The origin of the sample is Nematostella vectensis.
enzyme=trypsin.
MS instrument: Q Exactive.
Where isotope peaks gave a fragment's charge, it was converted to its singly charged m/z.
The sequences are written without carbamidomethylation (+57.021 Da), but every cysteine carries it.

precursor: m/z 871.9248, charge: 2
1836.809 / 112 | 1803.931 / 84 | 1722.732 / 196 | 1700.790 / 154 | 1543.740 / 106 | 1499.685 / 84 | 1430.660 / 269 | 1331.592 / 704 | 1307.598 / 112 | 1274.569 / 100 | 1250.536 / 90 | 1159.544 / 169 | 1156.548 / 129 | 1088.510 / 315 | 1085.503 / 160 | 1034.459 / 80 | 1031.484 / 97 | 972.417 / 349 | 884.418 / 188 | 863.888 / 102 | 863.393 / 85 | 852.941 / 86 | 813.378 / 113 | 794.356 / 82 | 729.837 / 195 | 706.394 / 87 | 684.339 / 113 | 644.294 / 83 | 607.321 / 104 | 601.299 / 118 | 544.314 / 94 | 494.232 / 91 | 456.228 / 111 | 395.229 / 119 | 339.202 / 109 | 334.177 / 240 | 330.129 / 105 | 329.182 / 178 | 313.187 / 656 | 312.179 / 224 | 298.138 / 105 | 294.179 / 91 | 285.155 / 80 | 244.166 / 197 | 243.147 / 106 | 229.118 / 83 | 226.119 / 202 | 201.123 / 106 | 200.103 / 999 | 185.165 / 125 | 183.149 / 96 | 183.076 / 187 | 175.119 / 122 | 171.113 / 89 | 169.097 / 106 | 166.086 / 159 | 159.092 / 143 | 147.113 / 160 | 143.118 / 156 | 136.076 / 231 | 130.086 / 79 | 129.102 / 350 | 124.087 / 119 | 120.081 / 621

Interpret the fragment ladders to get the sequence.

The precursor is at m/z 871.9248, its charge is 2+, and its neutral mass is 1741.835 Da.

Beginning at water plus a proton (19.018), read the y ions from the C-terminus:
y1 147.113: +128.095 = K
y2 294.179: +147.066 = F
y3 395.229: +101.050 = T
y ion 684.339: +289.110 = a gap, not read here
y ion 813.378: +129.039 = E
y ion 884.418: +71.040 = A
y ion 1031.484: +147.066 = F
y ion 1088.510: +57.026 = G
y ion 1159.544: +71.034 = A
y ion 1274.569: +115.025 = D
y ion 1331.592: +57.023 = G
y ion 1430.660: +99.068 = V
y ion 1543.740: +113.080 = L/I
Mass difference, last y ion to MH+: 199.10 = a gap that could be A + Q

Starting from a proton (1.007), the b series reads from the N-terminus:
b2 200.103: +199.096 = a gap that could be A + Q
b3 313.187: +113.084 = L/I

So far the sequence reads [gap 199.096]LVGDAGFAE[gap 289.110]TFK, with masses in place of the unread parts. L is written for L/I.

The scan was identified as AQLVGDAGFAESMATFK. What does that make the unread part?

The gap of 199.096 is AQ, calculated 199.096.
The gap of 289.110 is SMA, calculated 289.110.
Total: 1741.835 Da calculated, 1741.835 Da from the precursor.

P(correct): 99%
What each peak is:
120.081,immonium F
129.102,y1-H2O+
130.086,y1-NH3+
147.113,y1+
183.076,b2-NH3+
200.103,b2+
294.179,y2+
313.187,b3+
395.229,y3+
684.339,y6+
813.378,y7+
884.418,y8+
1031.484,y9+
1088.510,y10+
1159.544,y11+
1274.569,y12+
1331.592,y13+
1430.660,y14+
1543.740,y15+